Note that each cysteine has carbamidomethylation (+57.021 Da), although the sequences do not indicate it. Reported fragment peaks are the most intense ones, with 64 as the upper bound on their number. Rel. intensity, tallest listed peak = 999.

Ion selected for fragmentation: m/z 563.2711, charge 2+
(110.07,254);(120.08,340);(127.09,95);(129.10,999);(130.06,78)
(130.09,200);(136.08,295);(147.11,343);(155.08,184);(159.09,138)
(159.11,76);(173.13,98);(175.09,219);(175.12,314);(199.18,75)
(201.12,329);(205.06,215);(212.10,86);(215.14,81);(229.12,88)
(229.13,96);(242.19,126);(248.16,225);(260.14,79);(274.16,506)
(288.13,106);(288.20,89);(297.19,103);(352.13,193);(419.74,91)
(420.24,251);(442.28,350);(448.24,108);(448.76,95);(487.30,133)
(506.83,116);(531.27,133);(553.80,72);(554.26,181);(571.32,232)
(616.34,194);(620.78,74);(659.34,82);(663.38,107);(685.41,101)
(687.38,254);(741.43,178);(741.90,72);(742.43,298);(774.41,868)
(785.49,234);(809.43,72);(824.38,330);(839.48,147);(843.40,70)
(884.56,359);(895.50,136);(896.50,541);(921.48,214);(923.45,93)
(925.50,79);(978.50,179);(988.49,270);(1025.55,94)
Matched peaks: y7 = 774.41 | imm. F = 120.08 | y1 = 175.12 | y6 = 687.38 | b2 = 205.06 | y8 = 921.48 | y5 = 616.34 | b3 = 352.13 | precursor-H2O++ = 554.26 | y9 = 978.50 | y4 = 487.30 | precursor-CH4SO++ = 531.27 | b3-CH4SO = 288.13
Assignment: M(ox)GFSAEQLAR
Confidence in the match: 0.99
Mods: oxidation on M1
Mass error: -0.7 ppm
Share of listed intensity explained: 26%
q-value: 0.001
Neutral mass: 1124.528 Da

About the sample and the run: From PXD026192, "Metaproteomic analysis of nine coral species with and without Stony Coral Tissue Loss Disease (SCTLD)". The sample: organism: Dichocoenia stokesii; material: coral nubbin (tissue with skeleton). The digestion used trypsin. Instrument for these spectra: Orbitrap Fusion Lumos.